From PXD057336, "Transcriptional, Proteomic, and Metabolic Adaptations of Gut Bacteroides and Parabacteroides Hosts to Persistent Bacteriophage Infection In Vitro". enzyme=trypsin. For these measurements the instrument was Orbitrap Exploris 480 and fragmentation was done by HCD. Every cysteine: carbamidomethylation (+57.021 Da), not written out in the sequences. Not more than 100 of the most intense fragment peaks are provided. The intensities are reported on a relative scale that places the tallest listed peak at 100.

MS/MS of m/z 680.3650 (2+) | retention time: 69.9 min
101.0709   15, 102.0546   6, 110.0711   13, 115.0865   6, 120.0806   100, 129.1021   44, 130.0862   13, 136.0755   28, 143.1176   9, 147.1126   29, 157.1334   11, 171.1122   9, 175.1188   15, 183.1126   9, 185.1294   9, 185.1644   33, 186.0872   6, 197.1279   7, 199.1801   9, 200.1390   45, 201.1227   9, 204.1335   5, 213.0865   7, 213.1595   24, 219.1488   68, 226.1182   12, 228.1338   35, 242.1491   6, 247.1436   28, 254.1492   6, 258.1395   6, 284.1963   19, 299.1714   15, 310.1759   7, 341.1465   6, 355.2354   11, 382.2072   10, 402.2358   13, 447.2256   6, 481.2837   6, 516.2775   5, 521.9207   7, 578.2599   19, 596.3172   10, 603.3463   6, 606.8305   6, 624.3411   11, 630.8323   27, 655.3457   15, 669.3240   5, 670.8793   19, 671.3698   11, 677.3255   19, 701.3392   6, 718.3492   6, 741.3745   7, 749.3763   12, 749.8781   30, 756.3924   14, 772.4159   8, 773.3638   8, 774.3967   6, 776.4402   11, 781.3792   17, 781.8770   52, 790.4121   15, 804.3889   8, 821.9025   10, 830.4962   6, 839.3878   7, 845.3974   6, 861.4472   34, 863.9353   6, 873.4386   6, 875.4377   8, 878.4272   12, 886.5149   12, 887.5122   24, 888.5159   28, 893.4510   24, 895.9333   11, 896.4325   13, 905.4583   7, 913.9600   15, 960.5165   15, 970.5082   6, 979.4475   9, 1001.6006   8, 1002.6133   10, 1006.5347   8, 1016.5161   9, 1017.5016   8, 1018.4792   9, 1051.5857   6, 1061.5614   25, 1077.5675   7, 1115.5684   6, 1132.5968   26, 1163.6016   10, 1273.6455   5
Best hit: NLATVAIVGENMK
P(correct): 99%
Not ruled out: none found
Modified residues: none; Calculated monoisotopic mass: 1358.7228 Da; Mass error: -5.4 ppm; Bond coverage: 8 of 12; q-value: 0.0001; Observed mass: 1358.715 Da; Residues the ladder does not order: N1-L2, G9-M12
Identified fragments: 102.0546 Imm-E, 129.1021 y1-H2O, 130.0862 y1-NH3, 147.1126 y1, 200.1390 a2, 228.1338 b2, 284.1963 internal-VAI, 299.1714 b3, 382.2072 b4-H2O, 578.2599 y5, 677.3255 y6, 790.4121 y7, 861.4472 y8, 960.5165 y9, 1061.5614 y10, 1115.5684 y11-NH3, 1132.5968 y11